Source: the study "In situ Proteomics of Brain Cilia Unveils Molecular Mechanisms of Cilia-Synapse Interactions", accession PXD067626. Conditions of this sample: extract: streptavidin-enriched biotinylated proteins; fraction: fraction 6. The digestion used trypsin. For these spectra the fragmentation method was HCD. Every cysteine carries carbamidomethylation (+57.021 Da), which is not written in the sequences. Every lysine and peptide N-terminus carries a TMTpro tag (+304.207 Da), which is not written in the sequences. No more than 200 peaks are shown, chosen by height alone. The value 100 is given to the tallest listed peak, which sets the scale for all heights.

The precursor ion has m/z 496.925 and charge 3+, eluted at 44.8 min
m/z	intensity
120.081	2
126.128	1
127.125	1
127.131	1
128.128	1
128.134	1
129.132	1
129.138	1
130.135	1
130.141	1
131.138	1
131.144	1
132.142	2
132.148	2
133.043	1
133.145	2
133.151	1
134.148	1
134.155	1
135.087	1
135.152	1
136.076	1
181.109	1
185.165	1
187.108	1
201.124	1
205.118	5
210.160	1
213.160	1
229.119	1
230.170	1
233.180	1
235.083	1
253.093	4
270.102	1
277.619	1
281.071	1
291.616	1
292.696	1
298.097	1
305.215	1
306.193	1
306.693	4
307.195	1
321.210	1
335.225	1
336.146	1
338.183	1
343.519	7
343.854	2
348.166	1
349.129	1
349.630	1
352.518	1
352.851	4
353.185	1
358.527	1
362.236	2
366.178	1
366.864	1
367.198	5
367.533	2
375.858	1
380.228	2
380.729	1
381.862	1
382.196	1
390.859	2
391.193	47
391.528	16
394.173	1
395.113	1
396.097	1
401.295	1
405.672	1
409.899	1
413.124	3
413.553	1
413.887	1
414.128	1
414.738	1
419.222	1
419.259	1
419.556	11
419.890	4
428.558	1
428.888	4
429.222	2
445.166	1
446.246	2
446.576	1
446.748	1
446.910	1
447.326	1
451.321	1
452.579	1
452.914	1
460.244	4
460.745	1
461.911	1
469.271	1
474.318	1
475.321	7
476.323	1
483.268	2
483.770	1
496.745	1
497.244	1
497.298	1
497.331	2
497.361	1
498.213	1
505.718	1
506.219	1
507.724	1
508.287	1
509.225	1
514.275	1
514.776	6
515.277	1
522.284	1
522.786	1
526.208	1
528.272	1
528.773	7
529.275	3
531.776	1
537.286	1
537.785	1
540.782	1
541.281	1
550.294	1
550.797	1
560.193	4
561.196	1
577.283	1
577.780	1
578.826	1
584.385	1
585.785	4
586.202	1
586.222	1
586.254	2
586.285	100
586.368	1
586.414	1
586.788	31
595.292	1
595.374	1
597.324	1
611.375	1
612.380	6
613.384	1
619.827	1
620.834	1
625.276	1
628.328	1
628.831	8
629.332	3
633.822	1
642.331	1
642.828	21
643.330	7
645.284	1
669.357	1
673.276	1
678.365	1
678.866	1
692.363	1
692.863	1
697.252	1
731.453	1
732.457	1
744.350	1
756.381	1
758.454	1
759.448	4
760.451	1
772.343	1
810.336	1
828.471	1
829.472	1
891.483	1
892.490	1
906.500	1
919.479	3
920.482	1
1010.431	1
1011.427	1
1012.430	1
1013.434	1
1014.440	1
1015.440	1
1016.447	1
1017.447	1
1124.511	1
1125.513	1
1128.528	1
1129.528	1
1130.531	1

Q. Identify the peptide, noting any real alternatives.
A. GIHFCHDLVS
Probability correct: 0.99
Could also be: -

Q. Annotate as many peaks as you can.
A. y(2) 205.118 | y(8) 1014.440 | y(8)++ 507.724 | b(1) 362.236 | b(2) 475.321 | b(3) 612.380 | b(3)++ 306.693 | b(4) 759.448 | b(4)++ 380.228 | b(5) 919.479 | b(5)++ 460.244 | b(6)++ 528.773 | b(7)++ 586.285 | b(8)++ 642.828 | b(9)++ 692.363 | y(2)-H2O 187.108 | b(7)-H2O++ 577.283 | b(8)-H2O++ 633.822 | a(2) 447.326 | a(3) 584.385 | a(4) 731.453 | a(5) 891.483 | int(LV-CO) 185.165 | int(DL-CO) 201.124 | int(LV) 213.160 | int(DL) 229.119 | int(HD) 253.093 | int(CH-CO) 270.102 | int(CH) 298.097 | int(HDL) 366.178 | int(CHD) 413.124 | int(HFC) 445.166 | int(CHDL) 526.208 | int(FCHD) 560.193 | imm. F 120.081 | imm. C(cam) 133.043 | cleaved tag 305.215 | reporter 126.128 | reporter 127.125 | reporter 127.131 | reporter 128.128 | reporter 128.134 | reporter 129.132 | reporter 129.138 | reporter 130.135 | reporter 130.141 | reporter 131.138 | reporter 131.144 | reporter 132.142 | reporter 132.148 | reporter 133.145 | reporter 133.151 | reporter 134.148 | reporter 134.155 | reporter 135.152 | b(3)++ iso1 307.195 | b(4)++ iso1 380.729 | int(CHD) iso1 414.128 | b(5)++ iso1 460.745 | b(2) iso1 476.323 | b(6)++ iso1 529.275 | int(FCHD) iso1 561.196 | b(7)-H2O++ iso1 577.780 | b(7)++ iso1 586.788 | b(3) iso1 613.384 | b(8)++ iso1 643.330 | b(9)++ iso1 692.863 | a(4) iso1 732.457 | b(4) iso1 760.451 | a(5) iso1 892.490 | b(5) iso1 920.482

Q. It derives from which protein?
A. Glutaminase kidney isoform, mitochondrial (Gls, D3Z7P3), residues 519 to 528.

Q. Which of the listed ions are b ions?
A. b1, b2, b3, b4, b5, b6, b7, b8 and b9.

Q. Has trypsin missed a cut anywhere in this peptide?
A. Zero.